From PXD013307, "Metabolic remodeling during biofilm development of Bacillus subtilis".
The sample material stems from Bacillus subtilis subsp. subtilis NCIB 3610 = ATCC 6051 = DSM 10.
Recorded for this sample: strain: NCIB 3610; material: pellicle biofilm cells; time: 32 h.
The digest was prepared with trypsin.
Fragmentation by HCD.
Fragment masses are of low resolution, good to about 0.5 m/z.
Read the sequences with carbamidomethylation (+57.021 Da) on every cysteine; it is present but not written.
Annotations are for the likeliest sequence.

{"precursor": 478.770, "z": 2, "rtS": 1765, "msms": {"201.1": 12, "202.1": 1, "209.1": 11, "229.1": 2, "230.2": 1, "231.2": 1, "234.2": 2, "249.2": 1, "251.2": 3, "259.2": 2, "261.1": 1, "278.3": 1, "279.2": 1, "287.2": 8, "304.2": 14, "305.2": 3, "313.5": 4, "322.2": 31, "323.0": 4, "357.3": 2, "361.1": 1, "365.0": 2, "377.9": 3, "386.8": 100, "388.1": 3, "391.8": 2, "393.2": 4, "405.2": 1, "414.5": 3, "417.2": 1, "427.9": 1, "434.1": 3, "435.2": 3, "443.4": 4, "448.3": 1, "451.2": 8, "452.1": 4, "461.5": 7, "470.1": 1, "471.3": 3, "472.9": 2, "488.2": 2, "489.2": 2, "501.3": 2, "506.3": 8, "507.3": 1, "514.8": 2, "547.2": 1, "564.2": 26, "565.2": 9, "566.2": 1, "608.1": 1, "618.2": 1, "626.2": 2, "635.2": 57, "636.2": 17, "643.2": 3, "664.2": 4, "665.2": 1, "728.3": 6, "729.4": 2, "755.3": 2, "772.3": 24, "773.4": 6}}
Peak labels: y3 at 451.2 | y4 at 564.2 | y5 at 635.2 | y6 at 772.3 | y6^2 at 386.8 | b3 at 322.2 | b4 at 393.2 | b5 at 506.3 | y2 or b3-H2O at 304.2 | b5 isotope at 507.3 | y4 isotope at 565.2 | y5 isotope at 636.2 | y6 isotope at 773.4
Sequences that fit:
- AIHALFRE (secure)
Modifications: none
Elemental formula: C44H69N13O11
Calculated mass: 955.5240 Da
Backbone bonds with an ion: 4 of 7
Protein match: Indole-3-glycerol phosphate synthase (trpC, P03964)
Residues: 242-249
Organism: Bacillus subtilis
Order not shown by the fragments: A1-I2, F6-E8